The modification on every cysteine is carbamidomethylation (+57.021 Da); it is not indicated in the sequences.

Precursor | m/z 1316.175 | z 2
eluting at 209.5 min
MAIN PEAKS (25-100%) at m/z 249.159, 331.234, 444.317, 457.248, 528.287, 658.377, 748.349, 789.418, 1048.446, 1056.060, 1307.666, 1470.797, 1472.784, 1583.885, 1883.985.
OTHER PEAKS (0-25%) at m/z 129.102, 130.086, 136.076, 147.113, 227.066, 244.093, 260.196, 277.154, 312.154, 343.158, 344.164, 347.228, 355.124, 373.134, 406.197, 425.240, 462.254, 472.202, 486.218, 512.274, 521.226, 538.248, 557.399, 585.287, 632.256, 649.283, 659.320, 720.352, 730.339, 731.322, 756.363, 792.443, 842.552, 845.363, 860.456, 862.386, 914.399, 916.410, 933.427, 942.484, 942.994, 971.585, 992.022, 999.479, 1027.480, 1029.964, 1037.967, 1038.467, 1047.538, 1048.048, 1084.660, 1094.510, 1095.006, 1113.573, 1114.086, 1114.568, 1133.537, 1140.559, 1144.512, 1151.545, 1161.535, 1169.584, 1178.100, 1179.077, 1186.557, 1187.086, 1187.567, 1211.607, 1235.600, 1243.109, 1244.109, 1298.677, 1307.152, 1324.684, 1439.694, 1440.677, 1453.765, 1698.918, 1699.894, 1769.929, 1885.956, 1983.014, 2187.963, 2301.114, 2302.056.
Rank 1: YLEDQVNADLPCEIEREILALK
Reliability: 99%
Monoisotopic mass: 2630.3262 Da; Backbone bonds with an ion: 17 of 21; From protein: Phosphoenolpyruvate carboxykinase, cytosolic [GTP] (PCK1, P35558); Protein's organism: Homo sapiens; Residues whose order the peaks leave open: Y1-L2, P11-E13, R16-E17
Marked peaks: [(147.113, "y1 +K"), (260.196, "y2 +L"), (331.234, "y3 +A"), (444.317, "y4 +L"), (557.399, "y5 +I"), (842.552, "y7 +RE"), (971.585, "y8 +E"), (1084.660, "y9 +I"), (1470.797, "y12 +PCE"), (1583.885, "y13 +L"), (792.443, "y13++"), (1698.918, "y14 +D"), (1769.929, "y15 +A"), (1883.985, "y16 +N"), (942.484, "y16++"), (992.022, "y17++ +V"), (1056.060, "y18++ +Q"), (1113.573, "y19++ +D"), (1178.100, "y20++ +E"), (277.154, "b2 +YL"), (406.197, "b3 +E"), (521.226, "b4 +D"), (649.283, "b5 +Q"), (748.349, "b6 +V"), (862.386, "b7 +N"), (933.427, "b8 +A"), (1048.446, "b9 +D"), (1161.535, "b10 +L"), (1037.967, "b17++"), (1094.510, "b18++ +I"), (2301.114, "b19 +L"), (1186.557, "b20++ +A"), (1243.109, "b21++ +L"), (129.102, "y1-H2O"), (130.086, "y1-NH3"), (1453.765, "y12-NH3"), (1047.538, "y18-NH3++"), (1169.584, "y20-NH3++"), (632.256, "b5-NH3"), (730.339, "b6-H2O"), (731.322, "b6-NH3"), (845.363, "b7-NH3"), (916.410, "b8-NH3"), (1144.512, "b10-NH3"), (249.159, "a2"), (720.352, "a6"), (1133.537, "a10"), (1307.152, "precursor-H2O++"), (1307.666, "precursor-NH3++"), (244.093, "DQ internal"), (343.158, "DQV internal"), (355.124, "EDQ-H2O internal"), (373.134, "EDQ internal"), (472.202, "EDQV internal"), (486.218, "LEDQ internal"), (136.076, "immonium Y"), (1038.467, "b17++ isotope"), (1048.048, "y18-NH3++ isotope"), (1095.006, "b18++ isotope")]

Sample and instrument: Sample origin: Homo sapiens. Experimental condition: method: Q Exactive, LC-MS/MS. Digest: trypsin. Peptide fragmentation: HCD.